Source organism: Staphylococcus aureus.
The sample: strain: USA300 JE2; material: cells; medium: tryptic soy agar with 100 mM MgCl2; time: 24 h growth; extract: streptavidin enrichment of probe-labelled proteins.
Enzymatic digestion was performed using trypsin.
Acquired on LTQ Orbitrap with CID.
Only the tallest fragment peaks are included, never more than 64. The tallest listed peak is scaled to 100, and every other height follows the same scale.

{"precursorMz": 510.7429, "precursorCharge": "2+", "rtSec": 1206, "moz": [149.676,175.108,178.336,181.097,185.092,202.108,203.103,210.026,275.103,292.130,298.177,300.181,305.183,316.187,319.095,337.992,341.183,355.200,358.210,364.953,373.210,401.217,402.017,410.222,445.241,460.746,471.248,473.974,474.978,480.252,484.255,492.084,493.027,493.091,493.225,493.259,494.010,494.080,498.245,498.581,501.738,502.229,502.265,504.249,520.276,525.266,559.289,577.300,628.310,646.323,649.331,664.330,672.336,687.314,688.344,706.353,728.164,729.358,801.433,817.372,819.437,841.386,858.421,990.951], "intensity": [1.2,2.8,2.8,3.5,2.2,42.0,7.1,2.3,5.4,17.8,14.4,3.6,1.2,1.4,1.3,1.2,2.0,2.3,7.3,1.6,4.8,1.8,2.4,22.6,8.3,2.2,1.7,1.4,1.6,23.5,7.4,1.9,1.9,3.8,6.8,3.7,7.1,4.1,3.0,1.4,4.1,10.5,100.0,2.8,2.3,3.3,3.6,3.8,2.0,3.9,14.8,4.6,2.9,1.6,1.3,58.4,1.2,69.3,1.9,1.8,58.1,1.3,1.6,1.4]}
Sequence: YQGFGYGTK
P(correct): 98%
Modifications: none
Formula: C48H65N11O14
Monoisotopic mass: 1019.4712 Da
Precursor mass error: +0.0 ppm
Matched intensity: 19%
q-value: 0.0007
Peaks accounted for: b2-NH3 at 275.10 | b2 at 292.13 | y3 at 305.18 | precursor-H2O 2+ at 501.74 | precursor-NH3 2+ at 502.23 | y5 at 525.27 | y6 at 672.34 | y7 at 729.36